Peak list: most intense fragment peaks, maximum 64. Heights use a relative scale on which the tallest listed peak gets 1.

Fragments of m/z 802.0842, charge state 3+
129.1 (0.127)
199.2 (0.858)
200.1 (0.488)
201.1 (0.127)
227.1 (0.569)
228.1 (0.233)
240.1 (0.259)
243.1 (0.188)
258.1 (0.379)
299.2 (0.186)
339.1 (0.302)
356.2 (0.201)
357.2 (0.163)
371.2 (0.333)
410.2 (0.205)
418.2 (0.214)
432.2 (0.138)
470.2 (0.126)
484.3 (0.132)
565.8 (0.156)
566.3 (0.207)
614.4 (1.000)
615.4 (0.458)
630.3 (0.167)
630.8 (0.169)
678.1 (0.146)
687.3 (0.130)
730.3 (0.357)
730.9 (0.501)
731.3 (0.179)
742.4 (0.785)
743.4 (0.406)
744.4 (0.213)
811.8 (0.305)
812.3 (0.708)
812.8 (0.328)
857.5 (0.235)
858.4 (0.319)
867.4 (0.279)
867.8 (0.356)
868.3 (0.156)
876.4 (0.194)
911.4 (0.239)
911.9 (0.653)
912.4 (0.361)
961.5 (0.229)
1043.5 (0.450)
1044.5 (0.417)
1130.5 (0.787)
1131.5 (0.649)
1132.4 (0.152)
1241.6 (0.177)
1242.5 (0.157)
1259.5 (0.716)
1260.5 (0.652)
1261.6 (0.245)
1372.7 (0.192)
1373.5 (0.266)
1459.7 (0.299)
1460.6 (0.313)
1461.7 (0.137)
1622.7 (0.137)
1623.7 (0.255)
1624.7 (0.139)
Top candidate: ILEQVAQYSIESGEDKPVTAAR [very strong, 99%]
PTMs: none
Calculated monoisotopic mass: 2403.2282 Da
Precursor error: +1.1 ppm
Bond coverage: 15 of 21
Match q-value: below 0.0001
Source protein: DUF3155 domain-containing protein (Tery_3913, Q10XS9)
Location: 18-39
Taxon: Trichodesmium erythraeum
Peak identities: 199.2 (a2+) | 227.1 (b2+) | 299.2 (y3-H2O+) | 356.2 (b3+) | 418.2 (y4+) | 484.3 (b4+) | 565.8 (y11++) | 614.4 (y6+) | 615.4 (y6+ M+1) | 630.3 (y12++) | 687.3 (y13++) | 730.9 (y14++) | 742.4 (y7+) | 743.4 (y7+ M+1) | 812.3 (y15++) | 857.5 (y8+) | 867.4 (y16-NH3++ or y16-H2O++) | 876.4 (y16++) | 911.9 (y17++) | 961.5 (y18++) | 1043.5 (y10+) | 1130.5 (y11+) | 1131.5 (y11+ M+1) | 1241.6 (y12-H2O+) | 1242.5 (y12-H2O+ M+1) | 1259.5 (y12+) | 1260.5 (y12+ M+1) | 1372.7 (y13+) | 1459.7 (y14+) | 1460.6 (y14+ M+1) | 1622.7 (y15+)

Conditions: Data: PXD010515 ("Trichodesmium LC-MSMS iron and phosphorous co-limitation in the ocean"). The analysed material came from Trichodesmium erythraeum IMS101. Sample conditions: strain: IMS101. Protease for the digest: trypsin. Measured on Orbitrap Fusion. Fragment masses are of low resolution, good to about 0.5 m/z.